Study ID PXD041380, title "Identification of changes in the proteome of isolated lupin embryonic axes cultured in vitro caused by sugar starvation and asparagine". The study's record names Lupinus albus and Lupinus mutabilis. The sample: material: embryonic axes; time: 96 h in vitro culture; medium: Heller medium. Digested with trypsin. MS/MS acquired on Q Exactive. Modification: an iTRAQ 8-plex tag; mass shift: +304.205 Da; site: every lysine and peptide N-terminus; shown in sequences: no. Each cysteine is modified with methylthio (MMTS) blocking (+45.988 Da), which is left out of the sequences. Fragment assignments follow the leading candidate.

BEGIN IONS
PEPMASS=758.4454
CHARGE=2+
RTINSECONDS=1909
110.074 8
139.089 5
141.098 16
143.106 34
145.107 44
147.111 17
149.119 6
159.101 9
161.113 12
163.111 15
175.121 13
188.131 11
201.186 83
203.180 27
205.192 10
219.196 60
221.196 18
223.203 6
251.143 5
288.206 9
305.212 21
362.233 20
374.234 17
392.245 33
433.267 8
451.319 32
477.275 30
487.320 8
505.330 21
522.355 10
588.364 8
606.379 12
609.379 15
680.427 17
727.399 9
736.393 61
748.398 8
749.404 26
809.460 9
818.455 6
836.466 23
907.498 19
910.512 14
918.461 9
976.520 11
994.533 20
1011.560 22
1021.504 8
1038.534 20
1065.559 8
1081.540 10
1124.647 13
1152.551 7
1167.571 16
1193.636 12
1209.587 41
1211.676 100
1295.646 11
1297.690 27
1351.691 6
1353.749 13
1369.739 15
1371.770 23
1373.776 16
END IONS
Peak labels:
| m/z | ion |
|---|---|
| 305.21 | cleaved tag |
| 392.25 | b1 |
| 451.32 | y1 |
| 487.32 | b2-18 |
| 505.33 | b2 |
| 522.36 | y2 |
| 588.36 | b3-18 |
| 606.38 | b3 |
| 609.38 | y3 |
| 680.43 | y4 |
| 809.46 | y5 |
| 818.46 | b5-18 |
| 836.47 | b5 |
| 907.50 | b6 |
| 910.51 | y6 |
| 976.52 | b7-18 |
| 994.53 | b7 |
| 1011.56 | y7 |
| 1065.56 | b8 |
| 1124.65 | y8 |
Possible identities:
* SLTTEASAK | 99%
Calculated monoisotopic mass: 1514.8765 Da | Precursor mass error: -0.2 ppm | Intensity explained: 26% | Backbone bonds with an ion: 8 of 8 | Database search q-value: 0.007 | Neutral mass: 1514.876 Da | Cleavage: one end was not made by the enzyme | Order not fixed by the main ion series: none